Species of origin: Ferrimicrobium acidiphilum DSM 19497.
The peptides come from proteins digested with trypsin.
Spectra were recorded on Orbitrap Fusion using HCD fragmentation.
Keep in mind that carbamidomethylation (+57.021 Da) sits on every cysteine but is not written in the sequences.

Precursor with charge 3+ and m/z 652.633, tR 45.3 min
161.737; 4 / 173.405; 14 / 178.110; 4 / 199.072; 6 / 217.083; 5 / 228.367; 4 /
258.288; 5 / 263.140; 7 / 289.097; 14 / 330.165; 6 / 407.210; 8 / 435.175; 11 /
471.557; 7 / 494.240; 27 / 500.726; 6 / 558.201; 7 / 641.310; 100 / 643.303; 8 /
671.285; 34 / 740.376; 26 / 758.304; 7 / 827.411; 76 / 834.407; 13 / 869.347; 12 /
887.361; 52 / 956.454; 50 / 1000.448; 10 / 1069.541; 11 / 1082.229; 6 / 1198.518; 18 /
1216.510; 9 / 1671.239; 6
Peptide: CQPDGISELESVFSTMR (0.99)
Cleavages seen: 10 of 16
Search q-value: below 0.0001
Protein: NAD-specific glutamate dehydrogenase (gdhB, A0A0D8FYP6)
Taxon: Ferrimicrobium acidiphilum
Order taken from the database: C1-Q2, P3-G5, S7-E8, T15-R17
Identified fragments: 199.072 internal-SE-H2O, 217.083 internal-SE, 289.097 b2+, 330.165 internal-ISE, 407.210 y3+, 494.240 y4+, 558.201 b5+, 641.310 y5+, 643.303 y11++, 671.285 b6+, 740.376 y6+, 827.411 y7+, 834.407 y15++, 869.347 b8-H2O+, 887.361 b8+, 956.454 y8+, 1000.448 b9+, 1069.541 y9+, 1198.518 b11-H2O+, 1216.510 b11+